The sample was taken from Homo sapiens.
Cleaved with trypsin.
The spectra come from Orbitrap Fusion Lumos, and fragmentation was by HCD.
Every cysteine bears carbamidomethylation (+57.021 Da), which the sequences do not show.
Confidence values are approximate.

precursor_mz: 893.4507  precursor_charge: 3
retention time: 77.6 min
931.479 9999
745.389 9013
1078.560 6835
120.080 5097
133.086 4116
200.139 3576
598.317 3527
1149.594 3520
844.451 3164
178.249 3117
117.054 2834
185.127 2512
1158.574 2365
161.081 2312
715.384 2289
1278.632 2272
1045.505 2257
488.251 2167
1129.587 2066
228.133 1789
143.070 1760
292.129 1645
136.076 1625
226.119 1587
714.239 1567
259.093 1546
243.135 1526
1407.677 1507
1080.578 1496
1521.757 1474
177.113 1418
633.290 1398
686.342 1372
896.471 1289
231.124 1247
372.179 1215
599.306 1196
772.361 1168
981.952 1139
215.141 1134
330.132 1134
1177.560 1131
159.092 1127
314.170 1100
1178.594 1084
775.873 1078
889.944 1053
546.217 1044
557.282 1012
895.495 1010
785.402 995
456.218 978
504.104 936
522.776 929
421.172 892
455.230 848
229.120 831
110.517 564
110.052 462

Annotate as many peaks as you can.
y1: 185.127
y2: 314.170
y5: 598.317
y6: 745.389
y7: 844.451
y8: 931.479
y9: 1078.560
y10: 1149.594
y11: 1278.632
y12: 1407.677
y20^2: 1177.560
b2: 228.133
b6: 715.384
b9: 1045.505
b10: 1158.574
a2: 200.139
int. EL-CO: 215.141
int. PQ: 226.119
int. VE: 229.120
int. EL: 243.135
int. EE: 259.093
int. QY: 292.129
int. EEA: 330.132
int. LEE: 372.179
int. PQYV: 488.251
F immonium: 120.080
Y immonium: 136.076

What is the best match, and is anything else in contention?
- NLPQYVSNELLEEAFSVFGQVER(+10) (99%)